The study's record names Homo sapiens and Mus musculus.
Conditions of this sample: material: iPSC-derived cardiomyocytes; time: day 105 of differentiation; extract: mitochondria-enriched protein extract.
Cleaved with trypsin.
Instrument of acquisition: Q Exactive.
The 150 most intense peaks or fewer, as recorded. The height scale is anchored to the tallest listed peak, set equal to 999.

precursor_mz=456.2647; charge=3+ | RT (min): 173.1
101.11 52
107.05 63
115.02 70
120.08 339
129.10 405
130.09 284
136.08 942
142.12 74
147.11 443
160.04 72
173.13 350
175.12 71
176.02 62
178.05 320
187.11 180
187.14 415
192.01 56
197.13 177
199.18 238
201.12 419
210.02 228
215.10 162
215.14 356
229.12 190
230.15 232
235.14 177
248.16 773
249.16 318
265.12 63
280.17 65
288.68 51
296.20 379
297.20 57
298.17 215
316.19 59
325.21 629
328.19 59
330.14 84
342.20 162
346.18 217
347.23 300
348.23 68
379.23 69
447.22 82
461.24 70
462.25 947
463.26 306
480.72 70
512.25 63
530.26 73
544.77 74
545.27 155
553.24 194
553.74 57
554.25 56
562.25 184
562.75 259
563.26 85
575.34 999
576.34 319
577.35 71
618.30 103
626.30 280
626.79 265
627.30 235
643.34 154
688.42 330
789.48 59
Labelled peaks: immonium K = 101.11, y1-18 = 129.10, y1-17 = 130.09, immonium Y = 136.08, y1 = 147.11, int TV-28 = 173.13, int DV-28 = 187.11, a2 = 187.14, b2-18 = 197.13, int TV = 201.12, int DV = 215.10, b2 = 215.14, int ID = 229.12, y2-18 = 230.15, y2 = 248.16, y2 isotope = 249.16, int YT = 265.12, b3-18 = 296.20, b3-18 isotope = 297.20, int TTL-18 = 298.17, int TTL = 316.19, int IDV = 328.19, int LID = 342.20, y3 = 347.23, y3 isotope = 348.23, y4 = 462.25, y4 isotope = 463.26, y5 = 575.34, y5 isotope = 576.34, y5 2nd isotope = 577.35, y6 = 688.42
Peptide matches:
#1 LTVYTTLIDVTK (prob. 99%)
Modifications: none
Formula: C63H107N13O20
Monoisotopic mass: 1365.7755 Da
Error: -2.4 ppm
Explained intensity: 65%
Bond coverage: 7 of 11
From protein: Acid ceramidase (ASAH1, Q13510)
Residues: 367-378
Measured neutral mass: 1365.772 Da
Order taken from the database: L1-T2, V3-T6